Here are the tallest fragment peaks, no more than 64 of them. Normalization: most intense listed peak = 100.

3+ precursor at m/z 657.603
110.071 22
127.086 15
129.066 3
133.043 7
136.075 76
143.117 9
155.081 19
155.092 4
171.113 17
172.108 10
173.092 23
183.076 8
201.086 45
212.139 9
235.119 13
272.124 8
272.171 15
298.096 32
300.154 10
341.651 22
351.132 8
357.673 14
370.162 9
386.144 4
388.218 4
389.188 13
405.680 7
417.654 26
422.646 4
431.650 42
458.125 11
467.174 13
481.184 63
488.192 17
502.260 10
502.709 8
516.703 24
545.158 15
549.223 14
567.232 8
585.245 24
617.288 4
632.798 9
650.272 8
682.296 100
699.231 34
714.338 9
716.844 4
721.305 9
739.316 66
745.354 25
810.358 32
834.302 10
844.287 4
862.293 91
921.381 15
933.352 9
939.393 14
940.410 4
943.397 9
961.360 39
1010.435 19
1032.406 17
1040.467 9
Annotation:
682.296,y6
862.293,b7
136.075,imm. Y
739.316,y7
481.184,b8^2
201.086,int. AE
431.650,b7^2
961.360,b8
699.231,b6
810.358,y8
298.096,b2
516.703,b9^2
585.245,y5
173.092,y2-18
110.071,imm. H
341.651,y6^2
1010.435,y10
155.081,int. PG
1032.406,b9
488.192,y4
171.113,int. VA
545.158,b4
921.381,y9-18
127.086,int. PG-28
939.393,y9
235.119,int. PH
458.125,b3
834.302,a7
300.154,int. VAE
370.162,y7^2
721.305,y7-18
143.117,int. VA-28
567.232,y5-18
183.076,int. AE-18
272.124,int. AEA
351.132,y3
133.043,a1
405.680,y8^2
422.646,b7-18^2
617.288,int. PGYVAE
844.287,b7-18
129.066,int. AG
Proposed peptide: C[Carbamidomethyl]HC[Carbamidomethyl]SPGYVAEAGPPHC[Carbamidomethyl]TA - 99%
PTMs: carbamidomethylation on C1, carbamidomethylation on C3 and carbamidomethylation on C16; Matched intensity: 82%; Backbone bonds with an ion: 13 of 17; Species: Homo sapiens; Observed mass: 1969.787 Da

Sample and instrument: Sampled organism(s): Homo sapiens. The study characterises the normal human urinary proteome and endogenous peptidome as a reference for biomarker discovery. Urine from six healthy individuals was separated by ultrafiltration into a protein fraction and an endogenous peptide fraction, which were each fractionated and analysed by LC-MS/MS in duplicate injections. Sample details: material: urine; clinical group: healthy; extract: protein fraction (ultrafiltration retentate, digested); fraction: fraction 6; method: LC-MS/MS, Q Exactive. Fragmentation was carried out by HCD.